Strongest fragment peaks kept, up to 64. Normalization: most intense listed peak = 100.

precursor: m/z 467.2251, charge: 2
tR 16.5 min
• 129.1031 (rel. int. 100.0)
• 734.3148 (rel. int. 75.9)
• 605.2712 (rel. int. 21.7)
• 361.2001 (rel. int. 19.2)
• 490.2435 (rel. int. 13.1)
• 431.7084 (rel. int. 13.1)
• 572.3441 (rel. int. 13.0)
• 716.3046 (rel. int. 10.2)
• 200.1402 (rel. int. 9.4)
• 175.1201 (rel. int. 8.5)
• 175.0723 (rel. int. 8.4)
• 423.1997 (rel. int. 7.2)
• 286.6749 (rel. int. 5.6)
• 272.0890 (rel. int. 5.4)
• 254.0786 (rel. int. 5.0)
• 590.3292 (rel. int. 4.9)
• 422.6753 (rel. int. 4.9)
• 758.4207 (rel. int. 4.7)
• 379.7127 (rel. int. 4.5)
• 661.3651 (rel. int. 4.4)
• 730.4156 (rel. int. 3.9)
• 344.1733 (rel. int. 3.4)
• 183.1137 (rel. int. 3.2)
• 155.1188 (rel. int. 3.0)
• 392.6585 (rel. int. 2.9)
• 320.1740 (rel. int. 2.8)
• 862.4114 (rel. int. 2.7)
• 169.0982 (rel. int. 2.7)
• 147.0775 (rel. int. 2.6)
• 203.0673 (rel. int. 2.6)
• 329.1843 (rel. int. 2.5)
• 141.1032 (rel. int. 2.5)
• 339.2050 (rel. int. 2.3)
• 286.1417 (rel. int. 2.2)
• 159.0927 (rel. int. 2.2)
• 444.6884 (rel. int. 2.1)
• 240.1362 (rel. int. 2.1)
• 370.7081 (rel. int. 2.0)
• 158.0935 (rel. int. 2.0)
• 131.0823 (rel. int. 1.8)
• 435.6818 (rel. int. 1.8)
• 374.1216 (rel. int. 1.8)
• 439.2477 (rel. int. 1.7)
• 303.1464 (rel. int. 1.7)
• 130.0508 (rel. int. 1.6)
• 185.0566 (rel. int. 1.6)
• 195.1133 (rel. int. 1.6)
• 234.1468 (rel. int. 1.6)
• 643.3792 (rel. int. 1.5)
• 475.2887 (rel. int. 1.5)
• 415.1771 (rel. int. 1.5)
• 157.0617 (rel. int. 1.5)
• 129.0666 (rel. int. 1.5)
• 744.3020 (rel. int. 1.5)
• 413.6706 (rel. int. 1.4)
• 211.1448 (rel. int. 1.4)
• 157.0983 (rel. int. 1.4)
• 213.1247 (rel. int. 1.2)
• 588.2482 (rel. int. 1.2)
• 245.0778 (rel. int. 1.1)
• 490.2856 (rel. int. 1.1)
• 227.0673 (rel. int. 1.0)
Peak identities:
  734.31 y5
  605.27 y4
  361.20 y2
  490.24 y3
  431.71 y6++
  716.30 y5-H2O
  200.14 b2
  175.12 y1
  423.20 y6-NH3++
  344.17 y2-NH3
  183.11 b2-NH3
  862.41 y6
  329.18 b3
  159.09 W immonium
  158.09 y1-NH3
  374.12 EDE internal
  588.25 y4-NH3
  245.08 ED internal
  227.07 ED-H2O internal
Ranked matches:
* AKEDEWR: almost certain
Chemical formula: C40H60N12O14
Calculated monoisotopic mass: 932.4352 Da
Precursor mass error: +0.5 ppm
Explained intensity: 47%
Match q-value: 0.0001

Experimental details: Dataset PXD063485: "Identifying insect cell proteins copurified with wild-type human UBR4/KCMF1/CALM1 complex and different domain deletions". Derived from Trichoplusia ni. The sample: strain: High Five cells; material: purified recombinant human UBR4/KCMF1/CALM1 complex with copurified insect proteins; extract: HisTrap affinity and size-exclusion purification. Cleavage enzyme: trypsin. The instrument in this experiment was Orbitrap Exploris 480; ions were fragmented by HCD.